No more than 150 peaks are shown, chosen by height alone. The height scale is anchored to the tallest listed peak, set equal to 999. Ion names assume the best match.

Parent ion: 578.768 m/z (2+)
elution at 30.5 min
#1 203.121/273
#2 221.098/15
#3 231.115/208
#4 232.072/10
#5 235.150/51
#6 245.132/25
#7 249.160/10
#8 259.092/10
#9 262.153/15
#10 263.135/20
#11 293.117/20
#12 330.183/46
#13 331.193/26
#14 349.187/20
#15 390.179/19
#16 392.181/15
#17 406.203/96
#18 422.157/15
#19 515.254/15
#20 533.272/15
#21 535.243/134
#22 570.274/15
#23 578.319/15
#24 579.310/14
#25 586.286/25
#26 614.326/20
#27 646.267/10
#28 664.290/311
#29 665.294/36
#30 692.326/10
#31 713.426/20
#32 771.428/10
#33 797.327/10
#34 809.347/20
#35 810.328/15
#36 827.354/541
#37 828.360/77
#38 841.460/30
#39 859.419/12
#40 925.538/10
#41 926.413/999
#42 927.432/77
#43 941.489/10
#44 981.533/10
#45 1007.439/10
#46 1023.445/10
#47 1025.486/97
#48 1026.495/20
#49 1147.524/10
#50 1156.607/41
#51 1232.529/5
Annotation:
262.153: y2 +SR
349.187: y3 +S
406.203: y4 +G
535.243: y5 +E
664.290: y6 +E
827.354: y7 +Y
926.413: y8 +V
1025.486: y9 +V
231.115: b2 +MV
330.183: b3 +V
646.267: y6-18
809.347: y7-18
810.328: y7-17
203.121: a2
259.092: internal EE
392.181: internal VYE
422.157: internal YEE
665.294: y6 13C
828.360: y7 13C
1026.495: y9 13C
Likeliest peptide: MVVYEEGSSR - confident, 99%
Modifications: none; Calculated mass: 1155.5230 Da; Backbone bonds with an ion: 8 of 9; Neutral mass: 1155.521 Da

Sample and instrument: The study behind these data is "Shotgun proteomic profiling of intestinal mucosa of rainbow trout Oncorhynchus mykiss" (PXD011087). The material is from Oncorhynchus mykiss. Experimental condition: material: posterior intestinal mucosa; treatment: Yersinia ruckeri biotype 1 (CSF007-82) bath exposure; time: 3 days post exposure; extract: FASP tryptic digest. The proteins had been digested by trypsin. The instrument in this experiment was TripleTOF 5600.